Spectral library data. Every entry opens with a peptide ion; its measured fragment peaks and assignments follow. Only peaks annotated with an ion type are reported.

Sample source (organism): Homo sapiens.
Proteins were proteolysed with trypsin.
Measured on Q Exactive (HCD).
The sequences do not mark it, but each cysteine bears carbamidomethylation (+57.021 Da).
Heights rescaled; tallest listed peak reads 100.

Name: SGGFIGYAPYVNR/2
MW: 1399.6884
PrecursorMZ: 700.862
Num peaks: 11
120.083 43 immonium F
158.095 34 y_1-NH3
175.121 23 y_1
202.085 15 b_3
321.158 34 a_4
349.154 31 b_4
648.353 38 y_5
719.387 27 y_6
882.454 19 y_7
939.478 100 y_8
1052.570 32 y_9
Est. probability: 99%

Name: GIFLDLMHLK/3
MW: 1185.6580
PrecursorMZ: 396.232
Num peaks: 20
84.081 4 immonium K-NH3
86.097 67 immonium L/I
110.073 13 immonium H
120.082 95 immonium F
130.085 3 y_1-NH3
143.119 100 a_2
147.113 4 y_1
171.114 12 b_2
229.122 5 internal LD
233.167 43 internal IF-CO
261.161 7 internal IF
269.107 5 internal MH
376.189 4 internal FLD
378.713 3 y_6^2
382.196 5 internal LMH
497.219 10 internal DLMH
528.303 9 y_4
641.377 9 y_5
756.414 33 y_6
869.493 9 y_7
Est. probability: 99%

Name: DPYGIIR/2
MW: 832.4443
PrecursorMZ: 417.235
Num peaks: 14
70.066 70 immonium P
86.097 100 immonium L/I
88.041 11 a_1
136.077 50 immonium Y
143.120 26 internal GI-CO
171.115 9 internal GI
175.121 31 y_1
185.094 41 a_2
213.090 19 b_2
288.207 15 y_2
359.719 17 y_6^2
401.291 9 y_3
458.314 70 y_4
621.379 51 y_5
Est. probability: 99%

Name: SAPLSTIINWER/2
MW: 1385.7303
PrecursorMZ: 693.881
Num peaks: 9
102.056 28 immonium E
175.121 37 y_1
604.289 30 y_4
614.848 24 y_10^2
717.376 46 y_5
830.464 27 y_6
931.495 38 y_7
1018.542 100 y_8
1131.611 28 y_9
Est. probability: 99%